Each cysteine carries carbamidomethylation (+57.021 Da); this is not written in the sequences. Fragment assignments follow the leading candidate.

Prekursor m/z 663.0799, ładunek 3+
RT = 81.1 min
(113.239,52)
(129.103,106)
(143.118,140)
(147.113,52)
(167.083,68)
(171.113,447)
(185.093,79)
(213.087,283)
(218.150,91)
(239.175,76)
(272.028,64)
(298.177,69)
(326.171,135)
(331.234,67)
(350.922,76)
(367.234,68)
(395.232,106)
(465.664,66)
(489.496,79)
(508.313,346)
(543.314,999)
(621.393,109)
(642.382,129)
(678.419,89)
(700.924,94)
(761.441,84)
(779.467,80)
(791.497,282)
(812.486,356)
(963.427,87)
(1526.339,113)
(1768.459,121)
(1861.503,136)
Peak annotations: 147.113 is y1 | 218.150 is y2 | 331.234 is y3 | 543.314 is y5 | 642.382 is y6 | 812.486 is y8 | 171.113 is b2 | 678.419 is b7 | 791.497 is b8 | 129.103 is y1-18 | 143.118 is a2 | 167.083 is internal PS-18 | 185.093 is internal PS | 213.087 is internal PD | 298.177 is internal PSL | 326.171 is internal PDI | 367.234 is internal GIVP | 508.313 is internal PPSLL | 621.393 is internal PPSLLI
Sequences that fit:
1. VAIPPSLLISAIGIVPDIAK	highly likely, 90%
Modified residues: none
Formula: C94H163N21O25
Monoisotopic mass: 1986.2129 Da
Error: +2.5 ppm
Matched intensity: 76%
Bond coverage: 9 of 19
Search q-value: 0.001
Precursor neutral mass: 1986.218 Da

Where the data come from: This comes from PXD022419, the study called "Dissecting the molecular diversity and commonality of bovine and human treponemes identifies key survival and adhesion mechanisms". Conditions of this sample: organism: Treponema pedis; material: cell pellet. Digestion was done with trypsin. The mass spectrometer used for acquisition was Q Exactive.